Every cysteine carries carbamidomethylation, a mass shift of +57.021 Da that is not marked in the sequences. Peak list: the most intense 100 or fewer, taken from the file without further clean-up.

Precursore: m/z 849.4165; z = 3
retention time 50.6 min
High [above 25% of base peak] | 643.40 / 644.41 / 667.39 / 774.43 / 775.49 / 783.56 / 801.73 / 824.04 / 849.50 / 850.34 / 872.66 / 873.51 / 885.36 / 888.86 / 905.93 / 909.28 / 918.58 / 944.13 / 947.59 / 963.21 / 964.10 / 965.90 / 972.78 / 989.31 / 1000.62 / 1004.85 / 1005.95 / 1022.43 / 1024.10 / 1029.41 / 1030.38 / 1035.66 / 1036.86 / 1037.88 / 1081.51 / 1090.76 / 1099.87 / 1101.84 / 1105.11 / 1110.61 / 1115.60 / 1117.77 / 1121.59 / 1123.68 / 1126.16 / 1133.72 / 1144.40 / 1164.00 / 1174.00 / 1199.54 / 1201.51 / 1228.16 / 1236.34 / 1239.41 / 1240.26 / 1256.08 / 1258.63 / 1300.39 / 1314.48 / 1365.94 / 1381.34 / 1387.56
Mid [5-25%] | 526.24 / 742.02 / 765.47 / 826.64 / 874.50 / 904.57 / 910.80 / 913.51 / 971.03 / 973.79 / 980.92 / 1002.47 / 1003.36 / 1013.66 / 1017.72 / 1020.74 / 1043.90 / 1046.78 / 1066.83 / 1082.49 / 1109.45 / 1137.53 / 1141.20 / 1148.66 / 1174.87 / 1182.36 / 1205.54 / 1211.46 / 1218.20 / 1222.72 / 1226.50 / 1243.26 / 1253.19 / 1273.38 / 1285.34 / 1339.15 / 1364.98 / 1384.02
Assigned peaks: 643.40 y6 | 644.41 y6 M+1 | 765.47 y14^2 | 774.43 y7 | 873.51 y8 | 874.50 y8 M+1 | 904.57 b9 | 1029.41 b20^2 | 1133.72 y10 | 1144.40 b22^2
Interpretation: TTDVTGSIELPEGIEMVMPGDNIK
Certainty: very likely
Monoisotopic mass: 2545.2292 Da
Share of listed intensity explained: 15%
Bond coverage: 8 of 23
Protein: Elongation factor Tu (tuf, O31297)
Residues: 335-358
Precursor neutral mass: 2545.228 Da

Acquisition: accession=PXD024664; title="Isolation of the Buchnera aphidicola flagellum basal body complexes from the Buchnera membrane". The sample is from Buchnera aphidicola str. APS (Acyrthosiphon pisum). Buchnera cells isolated from pea aphids, lysed (lysozyme, EDTA, Triton, DNase), pH 10, 5000g spins, 30,000g pellet in TET buffer; SDS-PAGE bands excised; C18 nanoLC-MS/MS on Orbitrap Fusion, HCD; SEQUEST/Proteome Discoverer. The sample: strain: APS (symbiont of Acyrthosiphon pisum); material: Buchnera cells isolated from pea aphids; host: Acyrthosiphon pisum line LSR1, 4th instar. enzyme=trypsin. Spectra were acquired on Orbitrap Fusion. Fragment m/z values are accurate only to about 0.5.